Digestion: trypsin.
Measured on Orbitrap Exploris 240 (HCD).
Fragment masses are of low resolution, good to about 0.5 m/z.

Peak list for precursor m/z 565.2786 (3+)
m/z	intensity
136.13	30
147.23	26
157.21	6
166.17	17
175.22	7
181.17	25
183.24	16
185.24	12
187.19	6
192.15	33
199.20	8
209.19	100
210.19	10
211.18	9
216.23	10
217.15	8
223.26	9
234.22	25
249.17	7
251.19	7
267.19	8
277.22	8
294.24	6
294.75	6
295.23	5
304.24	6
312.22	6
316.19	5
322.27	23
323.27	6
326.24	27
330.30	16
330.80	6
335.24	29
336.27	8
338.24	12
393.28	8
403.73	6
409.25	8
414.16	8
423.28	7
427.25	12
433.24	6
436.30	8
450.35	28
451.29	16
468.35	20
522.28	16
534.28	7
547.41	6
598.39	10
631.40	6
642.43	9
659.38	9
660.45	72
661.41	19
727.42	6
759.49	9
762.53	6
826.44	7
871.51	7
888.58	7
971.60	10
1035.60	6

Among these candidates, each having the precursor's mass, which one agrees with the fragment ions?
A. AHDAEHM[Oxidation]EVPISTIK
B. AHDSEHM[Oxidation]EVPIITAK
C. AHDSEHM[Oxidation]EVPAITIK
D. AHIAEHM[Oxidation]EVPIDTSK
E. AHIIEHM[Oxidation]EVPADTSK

Candidate D, AHIAEHM[Oxidation]EVPIDTSK. Totals of matched b and y ions: 5 for A, 5 for B, 4 for C, 17 for D and 7 for E.

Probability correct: 99%
Annotation: 209.19 is b2; 660.45 is y6; 335.24 is y3; 450.35 is y4; 147.23 is y1; 181.17 is a2; 234.22 is y2; 322.27 is b3; 468.35 is b8 2+; 661.41 is y6 isotope; 522.28 is b5; 330.30 is b6 2+; 216.23 is y2-H2O; 659.38 is b6; 759.49 is y7; 642.43 is y6-H2O or y11-H2O 2+; 393.28 is b4; 871.51 is y8-NH3; 888.58 is y8; 403.73 is b7 2+; 304.24 is b3-H2O; 631.40 is a6; 433.24 is y4-NH3; 294.24 is a3; 1035.60 is y9